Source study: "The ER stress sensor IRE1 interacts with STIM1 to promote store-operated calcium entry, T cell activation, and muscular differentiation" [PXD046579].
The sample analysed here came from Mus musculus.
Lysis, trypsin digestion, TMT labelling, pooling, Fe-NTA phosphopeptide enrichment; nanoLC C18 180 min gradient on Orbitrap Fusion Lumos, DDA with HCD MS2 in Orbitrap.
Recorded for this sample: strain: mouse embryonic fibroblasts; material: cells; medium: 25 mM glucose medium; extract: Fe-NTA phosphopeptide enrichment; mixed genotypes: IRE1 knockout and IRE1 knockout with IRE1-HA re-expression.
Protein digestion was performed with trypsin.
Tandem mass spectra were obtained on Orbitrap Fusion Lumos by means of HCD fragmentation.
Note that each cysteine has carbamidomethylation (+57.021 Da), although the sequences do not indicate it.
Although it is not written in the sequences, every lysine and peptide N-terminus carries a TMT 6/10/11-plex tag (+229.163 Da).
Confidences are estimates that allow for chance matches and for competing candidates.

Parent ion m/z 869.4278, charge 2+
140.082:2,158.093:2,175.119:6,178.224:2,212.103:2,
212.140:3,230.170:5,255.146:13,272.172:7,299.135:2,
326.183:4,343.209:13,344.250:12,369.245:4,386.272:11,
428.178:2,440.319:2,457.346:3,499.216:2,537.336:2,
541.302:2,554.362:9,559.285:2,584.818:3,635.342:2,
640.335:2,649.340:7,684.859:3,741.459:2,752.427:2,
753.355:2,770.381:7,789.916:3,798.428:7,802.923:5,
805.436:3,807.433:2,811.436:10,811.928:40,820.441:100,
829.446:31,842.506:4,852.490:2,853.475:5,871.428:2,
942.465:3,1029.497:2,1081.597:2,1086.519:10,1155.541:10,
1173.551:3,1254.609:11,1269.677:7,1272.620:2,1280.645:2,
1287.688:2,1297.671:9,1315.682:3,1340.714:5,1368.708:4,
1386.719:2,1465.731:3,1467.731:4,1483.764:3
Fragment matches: 158.093 [y1-NH3], 175.119 [y1], 212.103 [int(PN)], 230.170 [cleaved tag], 255.146 [y2-NH3], 272.172 [y2], 299.135 [int(PNS)], 326.183 [y3-NH3], 343.209 [y3], 386.272 [b1], 428.178 [int(PNSE)], 457.346 [a2], 499.216 [int(PNSEA)], 541.302 [b9-H3PO4++], 554.362 [b3-H3PO4], 559.285 [y5], 584.818 [b10-H3PO4++], 649.340 [b11-H3PO4++], 684.859 [b12-H3PO4++], 753.355 [y7-NH3], 770.381 [y7], 820.441 [precursor-H3PO4++], 871.428 [y8], 942.465 [y9], 1029.497 [y10], 1081.597 [b9-H3PO4], 1086.519 [y11], 1155.541 [y12-H3PO4], 1254.609 [y13-H3PO4], 1297.671 [b11-H3PO4], 1368.708 [b12-H3PO4]
Plausible peptides:
#1 RVS(ph)GSATPNSEAPR (confidence 0.99)
Calculated monoisotopic mass: 1736.8410 Da; Precursor error: +0.0 ppm; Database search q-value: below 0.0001; Protein: ATP-dependent RNA helicase DDX51 (Ddx51, Q6P9R1); Protein positions: 75-88; Order taken from the database: V2-S3, P8-N9, S10-E11